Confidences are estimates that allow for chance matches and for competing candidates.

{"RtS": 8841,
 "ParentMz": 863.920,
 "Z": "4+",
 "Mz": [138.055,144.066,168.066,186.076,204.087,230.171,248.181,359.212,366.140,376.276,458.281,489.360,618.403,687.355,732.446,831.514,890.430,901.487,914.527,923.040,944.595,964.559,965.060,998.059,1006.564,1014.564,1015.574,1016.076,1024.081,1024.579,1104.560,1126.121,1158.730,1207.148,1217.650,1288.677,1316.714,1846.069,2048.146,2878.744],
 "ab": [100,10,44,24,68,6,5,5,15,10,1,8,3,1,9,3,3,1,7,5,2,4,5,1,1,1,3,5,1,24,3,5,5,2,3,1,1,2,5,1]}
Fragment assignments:
| m/z | ion |
|---|---|
| 376.28 | y1 +K[+229.1629] |
| 489.36 | y2 +L |
| 618.40 | y3 +E |
| 732.45 | y4 +N |
| 831.51 | y5 +V |
| 944.60 | y6 +L |
| 1158.73 | y8 +TL |
| 359.21 | b1 +[+229.1629]-E |
| 458.28 | b2 +V |
| 687.36 | b4 +ND |
| 901.49 | b6 +TL |
| 1014.56 | b7 +L |
| 138.06 | oxonium HexNAc fragment |
| 144.07 | oxonium HexNAc fragment |
| 168.07 | oxonium HexNAc-2H2O |
| 186.08 | oxonium HexNAc-H2O |
| 204.09 | oxonium HexNAc |
| 366.14 | oxonium HexHexNAc |
| 923.04 | Y0^2 |
| 1024.58 | Y1^2 |
| 1126.12 | Y2^2 |
| 1207.15 | Y3^2 |
| 2048.15 | Y1 |
| 230.17 | tag ion |
Top candidate: [+229.1629]-EVNDTLLVNELK[+229.1629] carrying about 1607 Da of N-glycan of unsettled composition, taking the precursor as the M+1 isotope peak
Certainty: 90%
Alternatives: none

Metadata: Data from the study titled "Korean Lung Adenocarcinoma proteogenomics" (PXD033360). Source organism: Homo sapiens. Experimental condition: material: lung tissue; clinical group: never-smoker lung adenocarcinoma without EGFR or ALK alteration; extract: tryptic peptides, high-pH reversed-phase fraction, global proteome; fraction: 3. Peptides were produced with trypsin as the protease. Run on Q Exactive, fragmented with HCD.